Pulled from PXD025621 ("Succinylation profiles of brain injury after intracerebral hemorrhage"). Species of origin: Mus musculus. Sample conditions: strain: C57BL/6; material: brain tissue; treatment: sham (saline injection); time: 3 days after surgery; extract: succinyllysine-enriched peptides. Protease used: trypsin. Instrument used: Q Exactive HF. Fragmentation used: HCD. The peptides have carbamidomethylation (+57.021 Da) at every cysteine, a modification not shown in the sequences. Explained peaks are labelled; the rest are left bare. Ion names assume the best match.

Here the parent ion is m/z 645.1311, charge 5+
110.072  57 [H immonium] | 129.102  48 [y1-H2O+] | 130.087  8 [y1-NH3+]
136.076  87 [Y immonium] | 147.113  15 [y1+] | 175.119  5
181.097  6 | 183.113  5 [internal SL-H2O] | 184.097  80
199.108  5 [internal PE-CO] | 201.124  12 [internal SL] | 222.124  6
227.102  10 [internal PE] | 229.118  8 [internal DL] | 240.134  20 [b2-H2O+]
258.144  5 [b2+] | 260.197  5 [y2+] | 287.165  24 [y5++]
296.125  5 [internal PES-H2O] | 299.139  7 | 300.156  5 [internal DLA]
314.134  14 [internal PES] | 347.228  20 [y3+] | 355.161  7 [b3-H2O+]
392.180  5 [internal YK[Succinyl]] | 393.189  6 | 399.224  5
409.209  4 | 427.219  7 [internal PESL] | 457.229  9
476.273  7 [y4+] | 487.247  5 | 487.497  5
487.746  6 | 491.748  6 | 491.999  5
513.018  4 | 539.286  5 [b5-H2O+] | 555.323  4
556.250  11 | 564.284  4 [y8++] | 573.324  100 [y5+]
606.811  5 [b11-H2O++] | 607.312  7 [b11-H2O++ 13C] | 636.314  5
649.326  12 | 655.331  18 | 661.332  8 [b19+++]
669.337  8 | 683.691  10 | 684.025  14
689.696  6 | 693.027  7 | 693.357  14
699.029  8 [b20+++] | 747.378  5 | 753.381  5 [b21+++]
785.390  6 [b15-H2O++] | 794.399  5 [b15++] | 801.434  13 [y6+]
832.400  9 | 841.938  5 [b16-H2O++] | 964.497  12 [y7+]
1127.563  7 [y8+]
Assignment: EKDLALHQTGHNSGVIHSGIYYK[Succinyl]PESLK 90%
Calculated monoisotopic mass: 3220.6153 Da
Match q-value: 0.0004
Protein: L-2-hydroxyglutarate dehydrogenase, mitochondrial (L2hgdh, Q91YP0)
Species: Mus musculus